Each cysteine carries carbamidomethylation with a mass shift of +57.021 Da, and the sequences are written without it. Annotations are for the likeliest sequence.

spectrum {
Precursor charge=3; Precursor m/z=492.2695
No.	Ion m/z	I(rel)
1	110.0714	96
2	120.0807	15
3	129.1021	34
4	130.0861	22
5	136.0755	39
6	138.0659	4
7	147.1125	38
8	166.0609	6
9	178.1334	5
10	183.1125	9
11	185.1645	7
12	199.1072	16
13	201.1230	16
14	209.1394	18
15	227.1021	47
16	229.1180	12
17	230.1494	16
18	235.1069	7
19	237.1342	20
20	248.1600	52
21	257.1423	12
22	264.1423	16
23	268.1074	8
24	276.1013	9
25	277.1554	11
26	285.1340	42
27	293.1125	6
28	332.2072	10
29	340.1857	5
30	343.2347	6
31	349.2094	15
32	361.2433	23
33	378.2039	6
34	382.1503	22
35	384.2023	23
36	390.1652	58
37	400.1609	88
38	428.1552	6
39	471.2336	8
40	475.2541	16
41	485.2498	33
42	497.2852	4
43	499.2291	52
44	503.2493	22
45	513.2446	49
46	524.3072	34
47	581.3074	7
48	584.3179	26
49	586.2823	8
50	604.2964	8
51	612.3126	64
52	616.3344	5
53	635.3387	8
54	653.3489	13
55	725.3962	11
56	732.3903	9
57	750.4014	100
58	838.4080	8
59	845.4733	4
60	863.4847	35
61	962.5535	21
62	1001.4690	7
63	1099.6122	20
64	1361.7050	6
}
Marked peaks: y1 147.11; y2 248.16; y3 361.24; y4 524.31; y5 653.35; y6 750.40; y7 863.48; y8 962.55; y9 1099.61; y11 1361.71; b2 229.12; b4 513.24; b5 612.31; b6 725.40; y1-H2O 129.10; y1-NH3 130.09; y2-H2O 230.15; y3-H2O 343.23; y5-H2O 635.34; y6-H2O 732.39; y7-H2O 845.47; a2 201.12; a4 485.25; a5 584.32; internal-PE-CO 199.11; internal-HV-CO 209.14; internal-PE 227.10; internal-HV 237.13; internal-YL 277.16; internal-FH 285.13; internal-EY 293.11; internal-LPE 340.19; internal-YLT 378.20; internal-FHV 384.20; internal-PEY 390.17; internal-DFH 400.16; internal-FHVL 497.29; internal-DFHV 499.23; internal-LPEY 503.25; internal-PEYLT 604.30; immonium H 110.07; immonium F 120.08; immonium Y 136.08
Peptide call: IDFHVLPEYLTK (99%)
Modifications: none | Formula: C71H107N15O19 | Calculated mass: 1473.7868 Da | Error: -0.1 ppm | Organism: Spodoptera frugiperda | Observed mass: 1473.787 Da | Residues whose order the peaks leave open: none

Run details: Species in the dataset: Spodoptera frugiperda and Trichoplusia ni. Sample conditions: strain: Sf21; material: cells; extract: tryptic peptides, high pH reversed-phase prefractionated; method: MaxQuant Andromeda peak list, HCD FTMS. Cleavage enzyme: trypsin. Processing: isotope clusters collapsed and converted to charge 1; other peaks left as measured.